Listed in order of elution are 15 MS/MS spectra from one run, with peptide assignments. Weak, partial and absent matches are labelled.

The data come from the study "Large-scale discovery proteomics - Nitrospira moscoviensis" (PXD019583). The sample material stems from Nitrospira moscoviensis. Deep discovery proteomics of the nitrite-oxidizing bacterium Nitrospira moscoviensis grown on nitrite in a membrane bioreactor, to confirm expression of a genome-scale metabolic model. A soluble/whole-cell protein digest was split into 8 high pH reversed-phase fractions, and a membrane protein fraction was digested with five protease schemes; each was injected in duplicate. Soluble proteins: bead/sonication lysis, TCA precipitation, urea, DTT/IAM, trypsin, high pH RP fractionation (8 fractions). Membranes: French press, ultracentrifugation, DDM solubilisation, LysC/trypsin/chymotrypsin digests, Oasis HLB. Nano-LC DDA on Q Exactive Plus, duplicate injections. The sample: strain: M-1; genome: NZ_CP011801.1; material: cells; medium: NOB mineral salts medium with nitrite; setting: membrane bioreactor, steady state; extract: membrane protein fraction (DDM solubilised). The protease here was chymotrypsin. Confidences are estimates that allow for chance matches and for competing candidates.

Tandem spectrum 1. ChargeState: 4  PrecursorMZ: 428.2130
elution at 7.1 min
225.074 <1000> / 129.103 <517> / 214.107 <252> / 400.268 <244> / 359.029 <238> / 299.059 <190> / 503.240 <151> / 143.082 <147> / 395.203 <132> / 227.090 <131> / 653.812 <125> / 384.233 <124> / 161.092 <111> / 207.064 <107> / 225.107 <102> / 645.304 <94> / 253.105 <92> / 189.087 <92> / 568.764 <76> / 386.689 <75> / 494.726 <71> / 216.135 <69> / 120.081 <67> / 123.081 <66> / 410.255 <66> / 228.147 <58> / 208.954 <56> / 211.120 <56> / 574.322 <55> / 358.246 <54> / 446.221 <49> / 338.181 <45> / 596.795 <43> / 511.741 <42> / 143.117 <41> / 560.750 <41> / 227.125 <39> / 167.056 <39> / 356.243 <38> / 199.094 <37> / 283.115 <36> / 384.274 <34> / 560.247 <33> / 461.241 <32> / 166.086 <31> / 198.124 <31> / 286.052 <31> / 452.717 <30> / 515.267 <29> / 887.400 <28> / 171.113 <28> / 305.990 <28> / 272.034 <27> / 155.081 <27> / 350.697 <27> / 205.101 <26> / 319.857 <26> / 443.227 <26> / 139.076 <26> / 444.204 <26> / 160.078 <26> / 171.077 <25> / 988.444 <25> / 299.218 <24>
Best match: STSKGIMTDQESRRN (99%)
Elemental formula: C66H116N24O27S
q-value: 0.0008
From protein: Small ribosomal subunit protein uS8 (rpsH, A0A0K2G9M0)
Precursor neutral mass: 1708.823 Da
Order not fixed by the main ion series: S1-T2, S3-K4, Q10-N15
Explained peaks:
a2	161.092
b2-H2O	171.077
b2	189.087
y6-NH3 2+	386.689
y6 2+	395.203
b5-H2O	443.227
y7 2+	452.717
b5	461.241
y8-NH3 2+	494.726
y8 2+	503.240
y4-NH3	515.267
y9-NH3 2+	560.247
y9-NH3 2+ isotope	560.750
y9 2+	568.764
b6	574.322
y11-NH3 2+	645.304
y11 2+	653.812
y7-NH3	887.400
y8-NH3	988.444

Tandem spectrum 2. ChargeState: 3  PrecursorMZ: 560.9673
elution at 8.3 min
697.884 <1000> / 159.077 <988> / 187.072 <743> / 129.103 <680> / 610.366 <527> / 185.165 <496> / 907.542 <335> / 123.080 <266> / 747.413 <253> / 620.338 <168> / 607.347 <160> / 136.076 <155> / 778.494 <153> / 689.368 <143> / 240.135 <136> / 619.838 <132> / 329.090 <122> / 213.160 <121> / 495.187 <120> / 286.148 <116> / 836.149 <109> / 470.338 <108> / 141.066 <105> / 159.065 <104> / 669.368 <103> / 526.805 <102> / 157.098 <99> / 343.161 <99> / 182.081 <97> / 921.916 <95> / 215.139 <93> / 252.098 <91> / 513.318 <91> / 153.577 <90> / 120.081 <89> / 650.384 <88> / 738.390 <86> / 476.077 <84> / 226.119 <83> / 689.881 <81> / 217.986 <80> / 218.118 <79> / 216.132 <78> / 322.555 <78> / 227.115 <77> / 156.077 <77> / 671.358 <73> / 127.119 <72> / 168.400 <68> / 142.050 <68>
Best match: DAVGVADRKQSRSKY via the M+1 peak (90%)
Elemental formula: C70H118N24O24
From protein: Small ribosomal subunit protein uS12 (rpsL, A0A0K2G9T8)
Precursor neutral mass: 1679.880 Da (M+1 peak)
Order not fixed by the main ion series: D1-A2, A6-D7, R8-K14
Explained peaks:
int VG-CO	129.103
imm(Y)	136.076
int VG	157.098
a2	159.077
y1	182.081
b2	187.072
int SK	216.132
b4	343.161
y8 2+	526.805
y10 2+	619.838
y10 2+ isotope	620.338
y11 2+	669.368
y12-NH3 2+	689.368
y12 2+	697.884
y13 2+	747.413

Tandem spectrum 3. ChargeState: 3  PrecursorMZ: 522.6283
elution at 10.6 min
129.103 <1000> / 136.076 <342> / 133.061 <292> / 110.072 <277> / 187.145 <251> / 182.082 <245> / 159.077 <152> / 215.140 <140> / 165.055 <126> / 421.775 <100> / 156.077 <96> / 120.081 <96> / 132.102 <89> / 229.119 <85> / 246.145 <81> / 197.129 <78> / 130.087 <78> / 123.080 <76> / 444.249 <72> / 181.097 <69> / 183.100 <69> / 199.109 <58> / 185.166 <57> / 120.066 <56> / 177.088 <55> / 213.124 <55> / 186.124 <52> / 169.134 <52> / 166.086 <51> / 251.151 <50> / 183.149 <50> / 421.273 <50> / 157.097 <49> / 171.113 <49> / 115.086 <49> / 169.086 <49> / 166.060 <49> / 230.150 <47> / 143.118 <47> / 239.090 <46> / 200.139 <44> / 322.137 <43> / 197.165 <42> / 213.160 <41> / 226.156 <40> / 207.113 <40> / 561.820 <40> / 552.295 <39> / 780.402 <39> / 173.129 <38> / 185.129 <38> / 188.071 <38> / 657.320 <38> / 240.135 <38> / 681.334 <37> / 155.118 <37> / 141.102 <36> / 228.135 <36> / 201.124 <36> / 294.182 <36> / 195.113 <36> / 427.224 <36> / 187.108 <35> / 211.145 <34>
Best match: KTIVEATKNHPTIN (90%)
Elemental formula: C68H116N20O22
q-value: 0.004
From protein: ATP citrate lyase, alpha subunit (aclA, A0A0K2G940)
Precursor neutral mass: 1564.863 Da
Order not fixed by the main ion series: K1-T2, I3-H10, P11-T12
Explained peaks:
imm(H)	110.072
y1	133.061
b2-NH3	213.124
y2-H2O	228.135
y2-NH3	229.119
b2	230.150
y2	246.145
y4-NH3	427.224
y4	444.249
b10 2+	561.820

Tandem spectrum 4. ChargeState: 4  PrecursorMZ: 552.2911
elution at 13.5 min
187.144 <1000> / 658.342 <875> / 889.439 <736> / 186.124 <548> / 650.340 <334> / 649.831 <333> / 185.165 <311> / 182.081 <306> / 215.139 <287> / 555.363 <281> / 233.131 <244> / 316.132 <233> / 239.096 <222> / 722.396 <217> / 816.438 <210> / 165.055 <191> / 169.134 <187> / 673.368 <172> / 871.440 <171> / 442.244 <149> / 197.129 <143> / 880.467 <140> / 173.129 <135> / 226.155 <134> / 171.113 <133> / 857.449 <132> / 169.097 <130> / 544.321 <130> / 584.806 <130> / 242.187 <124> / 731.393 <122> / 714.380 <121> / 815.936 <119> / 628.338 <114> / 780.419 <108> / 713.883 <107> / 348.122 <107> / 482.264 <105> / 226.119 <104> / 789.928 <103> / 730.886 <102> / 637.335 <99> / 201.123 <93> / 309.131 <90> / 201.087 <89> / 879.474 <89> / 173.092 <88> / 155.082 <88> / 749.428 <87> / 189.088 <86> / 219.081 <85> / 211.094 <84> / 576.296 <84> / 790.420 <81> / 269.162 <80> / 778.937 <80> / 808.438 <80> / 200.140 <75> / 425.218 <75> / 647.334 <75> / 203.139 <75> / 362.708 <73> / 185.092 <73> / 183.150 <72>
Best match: GKM(+15.99)IEAVARQPEAEGRVGKY via the M+1 peak (90%)
Elemental formula: C94H157N29O30S
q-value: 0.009
From protein: ATP synthase subunit c (atpE, A0A0K2GHY7)
Precursor neutral mass: 2205.135 Da (M+1 peak)
Order not fixed by the main ion series: G1-K2, M3-I4, R9-E12, E14-K19
Explained peaks:
b2-NH3	169.097
y1	182.081
b2	186.124
b3-CH4SO	269.162
b3-NH3	316.132
int EGRV	442.244
y13 2+	730.886
y13 2+ isotope	731.393
y14 2+	780.419
y7-H2O	790.420
y7	808.438
y15 2+	815.936
b8	816.438
y16-H2O 2+	871.440
y8	879.474
y16 2+	880.467

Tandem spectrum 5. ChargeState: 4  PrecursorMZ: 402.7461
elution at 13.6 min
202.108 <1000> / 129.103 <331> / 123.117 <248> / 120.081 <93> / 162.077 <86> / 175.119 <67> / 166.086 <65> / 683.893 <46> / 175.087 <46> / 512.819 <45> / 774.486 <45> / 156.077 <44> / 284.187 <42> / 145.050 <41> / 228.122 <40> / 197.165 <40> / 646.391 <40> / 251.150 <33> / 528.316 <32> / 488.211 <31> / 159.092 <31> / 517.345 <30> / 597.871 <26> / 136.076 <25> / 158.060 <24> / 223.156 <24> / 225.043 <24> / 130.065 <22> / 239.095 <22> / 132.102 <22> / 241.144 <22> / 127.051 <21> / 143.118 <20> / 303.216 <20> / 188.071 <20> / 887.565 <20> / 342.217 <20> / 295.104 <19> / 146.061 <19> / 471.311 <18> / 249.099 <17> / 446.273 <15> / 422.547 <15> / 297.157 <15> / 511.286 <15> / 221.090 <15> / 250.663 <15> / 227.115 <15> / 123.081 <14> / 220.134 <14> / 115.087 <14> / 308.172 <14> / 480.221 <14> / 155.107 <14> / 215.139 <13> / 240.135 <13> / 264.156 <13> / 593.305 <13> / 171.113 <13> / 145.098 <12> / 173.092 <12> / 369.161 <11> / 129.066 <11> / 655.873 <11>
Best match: KIGDGIHLKEITKR (90%)
Elemental formula: C71H126N22O20
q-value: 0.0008
From protein: Large ribosomal subunit protein bL25 (rplY, A0A0K2G7Z5)
Precursor neutral mass: 1606.955 Da
Order not fixed by the main ion series: K1-I2, G3-D4, G5-I6, I11-T12
Explained peaks:
y1	175.119
y4-NH3 2+	250.663
y2	303.216
y8 3+	342.217
y8 2+	512.819
y4	517.345
y10 2+	597.871
y5	646.391
y12 2+	683.893
y6	774.486
y7	887.565

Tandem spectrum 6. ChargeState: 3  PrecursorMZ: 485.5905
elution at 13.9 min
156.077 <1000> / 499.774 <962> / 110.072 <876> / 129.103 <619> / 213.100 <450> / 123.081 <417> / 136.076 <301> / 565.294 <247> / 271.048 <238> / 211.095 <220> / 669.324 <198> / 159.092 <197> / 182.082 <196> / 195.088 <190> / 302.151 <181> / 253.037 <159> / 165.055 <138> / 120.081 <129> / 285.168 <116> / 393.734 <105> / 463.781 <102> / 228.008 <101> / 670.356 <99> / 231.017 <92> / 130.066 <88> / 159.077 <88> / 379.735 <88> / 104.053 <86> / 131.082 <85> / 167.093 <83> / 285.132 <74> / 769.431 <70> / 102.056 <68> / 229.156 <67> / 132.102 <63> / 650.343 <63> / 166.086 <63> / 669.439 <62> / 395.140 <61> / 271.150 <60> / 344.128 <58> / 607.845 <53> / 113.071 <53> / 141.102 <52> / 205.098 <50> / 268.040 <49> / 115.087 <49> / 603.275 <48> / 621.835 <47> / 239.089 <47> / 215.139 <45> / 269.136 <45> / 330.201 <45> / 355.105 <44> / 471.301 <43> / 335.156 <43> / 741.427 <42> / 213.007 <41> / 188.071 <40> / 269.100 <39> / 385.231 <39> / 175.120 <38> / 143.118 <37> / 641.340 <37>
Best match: SRRSTVVPDMIGH (90%)
Elemental formula: C60H103N21O19S
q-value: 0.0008
From protein: Small ribosomal subunit protein uS19 (rpsS, A0A0K2G9L0)
Precursor neutral mass: 1453.750 Da
Order not fixed by the main ion series: S1-V7, P8-D9
Explained peaks:
imm(M)	104.053
imm(H)	110.072
y1	156.077
y2-H2O	195.088
y2	213.100
y6 2+	335.156
int PDM	344.128
b7 2+	393.734
b9 2+	499.774
b10 2+	565.294
b11 2+	621.835
b12-H2O 2+	641.340
b12 2+	650.343
b7-NH3	769.431

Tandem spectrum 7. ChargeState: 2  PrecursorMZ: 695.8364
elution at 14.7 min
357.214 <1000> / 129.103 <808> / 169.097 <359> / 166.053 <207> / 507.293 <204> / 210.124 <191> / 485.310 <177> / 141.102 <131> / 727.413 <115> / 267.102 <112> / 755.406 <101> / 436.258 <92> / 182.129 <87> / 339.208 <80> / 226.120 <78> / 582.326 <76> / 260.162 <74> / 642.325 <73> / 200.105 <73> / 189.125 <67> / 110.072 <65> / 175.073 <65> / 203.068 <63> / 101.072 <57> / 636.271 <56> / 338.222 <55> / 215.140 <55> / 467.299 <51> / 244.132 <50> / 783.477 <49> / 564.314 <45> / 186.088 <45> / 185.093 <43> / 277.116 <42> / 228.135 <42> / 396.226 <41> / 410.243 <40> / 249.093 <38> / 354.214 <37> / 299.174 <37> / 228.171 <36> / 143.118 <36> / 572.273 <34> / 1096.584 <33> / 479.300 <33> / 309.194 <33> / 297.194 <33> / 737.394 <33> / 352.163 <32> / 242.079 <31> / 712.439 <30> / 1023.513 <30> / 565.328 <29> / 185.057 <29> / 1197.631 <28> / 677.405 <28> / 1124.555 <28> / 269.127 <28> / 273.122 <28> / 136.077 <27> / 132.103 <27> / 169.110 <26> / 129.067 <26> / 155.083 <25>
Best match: EIERNLPGGGTTM(+15.99) (75%)
Precursor neutral mass: 1389.658 Da
Explained peaks:
y1	166.053
a2	215.140
y2-H2O	249.093
y2	267.102
y7	636.271
b5	642.325
a6	727.413
b6-H2O	737.394
b6	755.406
b10	1023.513
b11	1124.555
y12-CH4SO	1197.631

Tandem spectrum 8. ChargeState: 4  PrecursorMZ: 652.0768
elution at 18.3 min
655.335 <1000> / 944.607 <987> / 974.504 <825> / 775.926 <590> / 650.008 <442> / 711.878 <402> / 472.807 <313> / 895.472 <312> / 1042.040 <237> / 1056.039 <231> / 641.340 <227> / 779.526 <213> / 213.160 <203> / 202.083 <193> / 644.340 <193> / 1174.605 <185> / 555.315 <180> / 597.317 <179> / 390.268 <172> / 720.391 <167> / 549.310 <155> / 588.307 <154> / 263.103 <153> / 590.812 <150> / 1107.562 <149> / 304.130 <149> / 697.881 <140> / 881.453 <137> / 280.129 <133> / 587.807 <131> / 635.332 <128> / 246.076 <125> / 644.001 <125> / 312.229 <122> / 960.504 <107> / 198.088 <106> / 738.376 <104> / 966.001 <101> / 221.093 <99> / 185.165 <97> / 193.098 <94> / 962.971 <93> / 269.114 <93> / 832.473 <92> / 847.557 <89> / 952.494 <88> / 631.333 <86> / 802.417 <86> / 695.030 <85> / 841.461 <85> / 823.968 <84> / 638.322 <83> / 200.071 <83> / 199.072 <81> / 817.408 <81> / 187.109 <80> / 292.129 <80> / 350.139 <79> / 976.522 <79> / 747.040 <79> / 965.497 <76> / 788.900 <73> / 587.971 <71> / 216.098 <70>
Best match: SVKGHETRPDGRAIAVDTGYQSNF (90%)
Elemental formula: C111H173N35O38
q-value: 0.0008
Precursor neutral mass: 2604.278 Da
Order not fixed by the main ion series: S1-V2, K3-E6, T7-R8, P9-D10, G11-D17, T18-G19, N23-F24
Explained peaks:
b2	187.109
y2-NH3	263.103
y2	280.129
y3-NH3	350.139
b17 3+	597.317
b6	638.322
b19 3+	650.008
b21 3+	747.040
b8	895.472
b19-H2O 2+	965.497
b19-NH3 2+	966.001
b19 2+	974.504
b20 2+	1056.039
b10	1107.562

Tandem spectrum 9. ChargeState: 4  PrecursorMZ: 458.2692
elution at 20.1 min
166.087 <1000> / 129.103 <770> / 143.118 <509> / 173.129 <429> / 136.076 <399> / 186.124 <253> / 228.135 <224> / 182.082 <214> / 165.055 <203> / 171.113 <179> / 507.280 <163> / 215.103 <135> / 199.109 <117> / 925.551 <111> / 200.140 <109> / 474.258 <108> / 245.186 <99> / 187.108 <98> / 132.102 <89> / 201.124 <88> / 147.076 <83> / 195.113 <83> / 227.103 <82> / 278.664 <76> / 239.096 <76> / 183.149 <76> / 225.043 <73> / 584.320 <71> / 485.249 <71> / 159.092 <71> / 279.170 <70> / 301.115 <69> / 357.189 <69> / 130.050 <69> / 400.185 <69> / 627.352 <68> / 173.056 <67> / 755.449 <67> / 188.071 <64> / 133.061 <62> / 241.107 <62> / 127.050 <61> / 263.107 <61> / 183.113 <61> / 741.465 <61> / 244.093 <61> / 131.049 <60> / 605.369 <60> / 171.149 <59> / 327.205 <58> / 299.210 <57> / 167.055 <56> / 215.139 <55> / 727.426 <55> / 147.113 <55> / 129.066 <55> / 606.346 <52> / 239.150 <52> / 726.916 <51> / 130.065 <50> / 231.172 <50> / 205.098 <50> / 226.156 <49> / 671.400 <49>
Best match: AVGKKVENVKVGDQVLF (90%)
Elemental formula: C83H140N22O24
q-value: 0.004
From protein: Co-chaperonin GroES (groS, A0A0K2GAU8)
Precursor neutral mass: 1829.048 Da
Order not fixed by the main ion series: A1-V2, K4-V9, K10-G12, D13-Q14
Explained peaks:
a2	143.118
y1	166.087
b2	171.113
a3	200.140
b3	228.135
y2	279.170
int GDQ	301.115
int VGDQ	400.185
b12 2+	605.369
b14 2+	726.916
b9	925.551

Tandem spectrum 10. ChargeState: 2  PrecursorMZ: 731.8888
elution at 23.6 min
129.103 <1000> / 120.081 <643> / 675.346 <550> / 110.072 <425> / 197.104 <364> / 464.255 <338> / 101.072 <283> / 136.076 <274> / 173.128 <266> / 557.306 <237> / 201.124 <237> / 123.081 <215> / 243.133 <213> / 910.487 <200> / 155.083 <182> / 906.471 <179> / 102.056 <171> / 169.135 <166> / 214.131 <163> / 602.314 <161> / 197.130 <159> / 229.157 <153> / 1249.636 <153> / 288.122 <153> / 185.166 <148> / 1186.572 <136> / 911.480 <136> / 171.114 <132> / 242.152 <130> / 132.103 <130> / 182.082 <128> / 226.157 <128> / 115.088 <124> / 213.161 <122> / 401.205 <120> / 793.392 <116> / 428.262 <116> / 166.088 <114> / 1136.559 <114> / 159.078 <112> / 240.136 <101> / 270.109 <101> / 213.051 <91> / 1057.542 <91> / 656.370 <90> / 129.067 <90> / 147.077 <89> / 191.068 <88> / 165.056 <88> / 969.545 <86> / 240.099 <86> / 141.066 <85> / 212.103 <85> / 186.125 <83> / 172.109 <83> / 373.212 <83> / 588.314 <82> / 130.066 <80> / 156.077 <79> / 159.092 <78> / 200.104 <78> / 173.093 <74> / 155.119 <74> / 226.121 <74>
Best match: GRLTEVRDFEQL (99%)
Elemental formula: C63H103N19O21
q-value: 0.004
From protein: Multidrug efflux system protein (NITMOv2_0025, A0A0K2G6J6)
Precursor neutral mass: 1461.763 Da
Order not fixed by the main ion series: G1-R2, R7-D8, F9-E10
Explained peaks:
imm(Q)	101.072
imm(E)	102.056
imm(F)	120.081
y1	132.103
b2-NH3	197.104
b2	214.131
y2-H2O	242.152
y2-NH3	243.133
b4	428.262
b8 2+	464.255
b5	557.306
b10 2+	602.314
b6	656.370
y7	906.471
b8-NH3	910.487
b9-NH3	1057.542
y9	1136.559
b10-NH3	1186.572
y10	1249.636

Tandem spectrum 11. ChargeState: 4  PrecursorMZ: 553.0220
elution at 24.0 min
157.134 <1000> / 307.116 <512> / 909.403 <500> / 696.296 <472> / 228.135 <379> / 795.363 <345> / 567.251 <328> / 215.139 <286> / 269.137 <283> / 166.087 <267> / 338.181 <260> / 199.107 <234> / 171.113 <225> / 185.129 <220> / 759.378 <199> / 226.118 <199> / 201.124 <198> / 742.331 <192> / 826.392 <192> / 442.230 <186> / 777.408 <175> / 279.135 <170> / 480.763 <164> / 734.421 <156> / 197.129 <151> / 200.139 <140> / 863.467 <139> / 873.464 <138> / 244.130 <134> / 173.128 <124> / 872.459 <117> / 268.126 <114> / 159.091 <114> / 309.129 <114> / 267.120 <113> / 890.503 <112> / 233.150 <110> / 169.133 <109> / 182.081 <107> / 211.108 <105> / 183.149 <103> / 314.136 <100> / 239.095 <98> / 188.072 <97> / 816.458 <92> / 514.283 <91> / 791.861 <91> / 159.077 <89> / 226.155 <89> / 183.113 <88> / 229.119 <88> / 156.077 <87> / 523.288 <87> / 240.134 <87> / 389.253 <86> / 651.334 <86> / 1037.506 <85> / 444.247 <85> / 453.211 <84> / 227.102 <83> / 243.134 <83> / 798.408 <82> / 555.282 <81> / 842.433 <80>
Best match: AIPTDKVMEDAKNVENDRY via the M+1 peak (99%)
Elemental formula: C93H150N26O34S
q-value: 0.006
From protein: 2-oxoacid:ferredoxin oxidoreductase, beta subunit (forB, A0A0K2G8D4)
Precursor neutral mass: 2208.059 Da (M+1 peak)
Order not fixed by the main ion series: A1-I2, P3-K6, M8-A11
Explained peaks:
a2	157.134
y1	182.081
b2	185.129
int PTD	314.136
y2	338.181
int PTDK	442.230
int TDKV	444.247
y3	453.211
y4	567.251
y5	696.296
y12 2+	742.331
y13 2+	791.861
y6	795.363
y7	909.403
y8	1037.506

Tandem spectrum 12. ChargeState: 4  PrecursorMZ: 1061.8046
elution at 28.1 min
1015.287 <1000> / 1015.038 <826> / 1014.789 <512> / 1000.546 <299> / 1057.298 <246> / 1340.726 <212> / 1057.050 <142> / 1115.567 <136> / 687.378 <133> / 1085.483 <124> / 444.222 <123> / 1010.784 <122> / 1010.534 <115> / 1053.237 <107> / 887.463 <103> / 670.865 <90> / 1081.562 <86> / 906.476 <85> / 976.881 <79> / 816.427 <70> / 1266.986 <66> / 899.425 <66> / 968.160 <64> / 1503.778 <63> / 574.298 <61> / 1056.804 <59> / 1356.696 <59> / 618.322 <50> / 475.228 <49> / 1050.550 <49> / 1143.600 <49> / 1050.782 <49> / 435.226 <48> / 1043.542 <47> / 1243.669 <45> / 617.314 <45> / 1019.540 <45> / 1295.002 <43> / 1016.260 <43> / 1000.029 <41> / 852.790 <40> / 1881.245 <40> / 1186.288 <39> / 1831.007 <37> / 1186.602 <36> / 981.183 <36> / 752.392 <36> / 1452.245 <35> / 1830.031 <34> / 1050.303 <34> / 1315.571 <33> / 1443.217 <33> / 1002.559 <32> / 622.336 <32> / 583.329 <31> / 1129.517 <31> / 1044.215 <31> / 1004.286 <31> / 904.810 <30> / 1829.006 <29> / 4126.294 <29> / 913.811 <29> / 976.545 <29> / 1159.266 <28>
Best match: ADTRPVESNDTEAGKSSNRRIEIVLYPKDLAEIVNADR via the M+2 peak (85%)
Elemental formula: C179H297N55O64
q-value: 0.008
From protein: OmpA-like domain-containing protein (NITMOv2_2507, A0A0K2GD97)
Precursor neutral mass: 4243.189 Da (M+2 peak)
Order not fixed by the main ion series: T3-R4, P5-D10, A13-E22, I23-L25, N35-D37
Explained peaks:
y8-H2O 2+	435.226
b4	444.222
y4	475.228
y5	574.298
y11 2+	622.336
y12 2+	670.865
y6	687.378
y13 2+	752.392
y7	816.427
y8	887.463
b25 3+	913.811
b26 3+	968.160
y26 3+	976.545
y26 3+ isotope	976.881
y9	1000.546
y36 4+	1014.789
y36 4+ isotope	1015.038
y36 4+ 2nd isotope	1015.287
y27 3+	1019.540
y37 4+	1043.542
y28 3+	1053.237
p-H2O 4+	1056.804
p-NH3 4+	1057.050
p-NH3 4+ isotope	1057.298
b29 3+	1081.562
b10	1085.483
y10	1115.567
y11	1243.669
y34 3+	1266.986
b12	1315.571
y12	1340.726
b37 3+	1356.696
b26-NH3 2+	1443.217
y13	1503.778
y16	1829.006

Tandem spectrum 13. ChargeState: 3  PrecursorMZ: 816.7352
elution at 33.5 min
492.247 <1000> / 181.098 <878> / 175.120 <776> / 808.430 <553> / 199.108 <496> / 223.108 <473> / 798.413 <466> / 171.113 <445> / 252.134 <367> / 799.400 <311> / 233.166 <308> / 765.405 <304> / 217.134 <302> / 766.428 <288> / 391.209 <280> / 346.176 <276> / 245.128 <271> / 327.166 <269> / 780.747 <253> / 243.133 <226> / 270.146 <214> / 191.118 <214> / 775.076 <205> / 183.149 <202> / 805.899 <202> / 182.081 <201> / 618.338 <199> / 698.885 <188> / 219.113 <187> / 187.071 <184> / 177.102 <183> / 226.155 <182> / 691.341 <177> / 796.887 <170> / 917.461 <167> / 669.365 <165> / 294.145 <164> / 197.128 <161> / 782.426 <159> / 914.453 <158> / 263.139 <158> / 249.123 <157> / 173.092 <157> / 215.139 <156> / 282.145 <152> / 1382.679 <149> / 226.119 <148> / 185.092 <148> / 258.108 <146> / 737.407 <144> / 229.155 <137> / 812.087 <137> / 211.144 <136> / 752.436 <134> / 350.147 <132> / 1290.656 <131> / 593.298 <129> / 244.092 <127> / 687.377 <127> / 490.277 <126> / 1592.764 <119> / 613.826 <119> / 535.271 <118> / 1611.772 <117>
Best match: SFRVGAFKNMQDAASPFTPTAGF via the M+1 peak (90%)
Elemental formula: C111H163N29O32S
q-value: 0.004
From protein: PorV/PorQ family protein (NITMOv2_2288, A0A0K2GCV8)
Precursor neutral mass: 2447.184 Da (M+1 peak)
Order not fixed by the main ion series: S1-R3, G5-A6, K8-D12, A13-S15, P16-F17, P19-T20, G22-F23
Explained peaks:
y2	223.108
int PTA-H2O	252.134
int DAA	258.108
int PTA	270.146
y3	294.145
int AASP	327.166
int PFT	346.176
b3	391.209
b4	490.277
y5	492.247
y6	593.298
b6	618.338
b12 2+	691.341
a7	737.407
b7	765.405
b15-H2O 2+	796.887
b15 2+	805.899
b15-H2O	1592.764

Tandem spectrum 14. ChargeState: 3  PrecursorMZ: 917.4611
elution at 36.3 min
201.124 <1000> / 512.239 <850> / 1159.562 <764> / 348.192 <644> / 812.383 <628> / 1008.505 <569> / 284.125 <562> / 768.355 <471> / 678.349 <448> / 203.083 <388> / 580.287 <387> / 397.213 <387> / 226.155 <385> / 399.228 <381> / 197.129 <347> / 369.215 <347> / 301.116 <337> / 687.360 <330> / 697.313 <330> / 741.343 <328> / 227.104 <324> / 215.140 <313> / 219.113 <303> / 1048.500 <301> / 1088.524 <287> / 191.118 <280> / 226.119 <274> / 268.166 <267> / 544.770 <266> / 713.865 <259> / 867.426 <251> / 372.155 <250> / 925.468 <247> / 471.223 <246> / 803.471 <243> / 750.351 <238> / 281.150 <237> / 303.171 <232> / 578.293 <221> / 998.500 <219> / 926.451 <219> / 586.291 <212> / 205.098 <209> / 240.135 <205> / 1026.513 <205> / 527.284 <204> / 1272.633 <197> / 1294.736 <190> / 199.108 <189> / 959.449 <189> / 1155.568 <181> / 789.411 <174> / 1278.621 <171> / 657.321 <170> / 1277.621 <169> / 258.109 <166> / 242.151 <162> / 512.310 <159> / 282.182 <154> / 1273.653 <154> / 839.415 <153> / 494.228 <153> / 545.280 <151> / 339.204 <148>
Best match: SLFPKESPSDALTAVSAPEGIDGQAVY via the M+1 peak (90%)
Elemental formula: C122H189N29O43
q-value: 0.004
From protein: Serine-glyoxylate transaminase (sgaA, A0A0K2GGS4)
Precursor neutral mass: 2749.361 Da (M+1 peak)
Order not fixed by the main ion series: S1-L2, P4-S7, P8-D10, A14-A17, P18-A25, V26-Y27
Explained peaks:
b2	201.124
y2	281.150
int PEG	284.125
int DGQ	301.116
b3	348.192
int DGQA	372.155
int PEGID	512.239
b10 2+	544.770
b11 2+	580.287
b13-H2O 2+	678.349
b13 2+	687.360
b14-H2O 2+	713.865
b7	789.411
y10	1048.500
b10	1088.524
b11	1159.562
b12	1272.633

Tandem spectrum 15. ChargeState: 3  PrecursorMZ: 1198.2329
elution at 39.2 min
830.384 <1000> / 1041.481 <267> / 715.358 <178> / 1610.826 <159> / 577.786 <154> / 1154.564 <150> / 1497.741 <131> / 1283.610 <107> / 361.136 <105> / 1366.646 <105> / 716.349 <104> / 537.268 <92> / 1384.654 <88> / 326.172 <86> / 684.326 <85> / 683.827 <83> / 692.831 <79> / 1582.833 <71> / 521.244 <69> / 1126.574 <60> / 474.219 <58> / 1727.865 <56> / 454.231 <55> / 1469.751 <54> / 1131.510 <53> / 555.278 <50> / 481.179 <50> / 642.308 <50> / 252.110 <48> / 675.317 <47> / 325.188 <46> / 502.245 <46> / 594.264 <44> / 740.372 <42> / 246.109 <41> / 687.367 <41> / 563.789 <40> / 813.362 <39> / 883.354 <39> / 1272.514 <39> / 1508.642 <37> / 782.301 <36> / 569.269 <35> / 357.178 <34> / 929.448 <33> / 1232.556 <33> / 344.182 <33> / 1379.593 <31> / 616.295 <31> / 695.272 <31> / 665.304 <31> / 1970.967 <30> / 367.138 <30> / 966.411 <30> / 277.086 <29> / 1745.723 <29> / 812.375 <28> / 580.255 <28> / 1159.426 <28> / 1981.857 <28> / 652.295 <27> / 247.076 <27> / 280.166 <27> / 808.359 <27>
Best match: DMVRNVDPNIEMLITQDIEMTSDVNHNDIAF via the M+3 peak (75%); alternatively DMVRNVDPNIEMLITQDIEMTSDNVHNDIAF via the M+3 peak (15%)
The order of two neighbouring residues is in doubt.
Precursor neutral mass: 3591.677 Da (M+3 peak)
Explained peaks (top candidate):
b2	247.076
int NH	252.110
int PNI	325.188
int NIE	357.178
int HND	367.138
int PNIE	454.231
int NHND	481.179
b4	502.245
b9 2+	521.244
b10-NH3 2+	569.269
b10 2+	577.786
b11 2+	642.308
a6	687.367
b6	715.358
b7-H2O	812.375
b7-NH3	813.362
b7	830.384
y8	929.448
b9	1041.481
a10	1126.574
y10	1131.510
b10	1154.564
y11	1232.556
b11	1283.610